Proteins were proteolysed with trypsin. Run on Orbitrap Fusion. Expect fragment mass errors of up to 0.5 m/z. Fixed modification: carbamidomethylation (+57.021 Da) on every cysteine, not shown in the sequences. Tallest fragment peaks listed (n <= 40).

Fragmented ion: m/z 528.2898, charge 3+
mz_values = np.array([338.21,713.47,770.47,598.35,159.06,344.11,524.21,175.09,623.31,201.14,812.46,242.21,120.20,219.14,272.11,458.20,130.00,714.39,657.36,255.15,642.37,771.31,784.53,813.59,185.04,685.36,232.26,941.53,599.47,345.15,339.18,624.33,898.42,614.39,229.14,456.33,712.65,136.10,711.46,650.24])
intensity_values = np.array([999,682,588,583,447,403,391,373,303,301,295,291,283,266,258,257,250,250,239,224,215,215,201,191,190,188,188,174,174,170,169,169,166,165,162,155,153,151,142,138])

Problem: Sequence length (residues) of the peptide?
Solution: Its length is 17 residues.

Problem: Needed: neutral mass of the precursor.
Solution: Applying (m/z − 1.00728) × 3 yields 1581.848 Da.

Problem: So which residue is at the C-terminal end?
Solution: Arginine, i.e. R.

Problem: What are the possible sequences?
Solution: GALVADSAGALQASVPR (almost certain, 99%)

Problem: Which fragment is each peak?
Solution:
y1: 175.09
b3: 242.21
y2-NH3: 255.15
y2: 272.11
y4: 458.20
b7: 614.39
y6: 657.36
b8: 685.36
y7: 770.47
y7 13C: 771.31
y9: 898.42

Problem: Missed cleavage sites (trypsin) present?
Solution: Missed cleavages: none.